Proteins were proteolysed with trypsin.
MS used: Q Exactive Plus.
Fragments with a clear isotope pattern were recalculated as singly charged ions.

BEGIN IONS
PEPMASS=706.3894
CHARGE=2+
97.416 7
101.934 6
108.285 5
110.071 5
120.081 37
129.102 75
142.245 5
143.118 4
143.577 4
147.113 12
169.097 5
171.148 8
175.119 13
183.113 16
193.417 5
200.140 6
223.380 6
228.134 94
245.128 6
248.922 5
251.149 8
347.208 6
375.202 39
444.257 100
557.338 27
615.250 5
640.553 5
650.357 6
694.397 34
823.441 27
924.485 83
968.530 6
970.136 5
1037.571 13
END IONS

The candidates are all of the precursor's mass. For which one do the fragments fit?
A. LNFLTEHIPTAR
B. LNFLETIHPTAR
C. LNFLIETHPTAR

Answer: A (LNFLTEHIPTAR). Count the b and y ions that match: 11 for A, 9 for B and 8 for C.

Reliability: 0.99
Annotation:
mz,ion
444.257,y4
228.134,b2
924.485,y8
375.202,b3
120.081,F immonium
694.397,y6
823.441,y7
557.338,y5
1037.571,y9
175.119,y1
251.149,int(HI)
200.140,a2
968.530,b8
347.208,y3
110.071,H immonium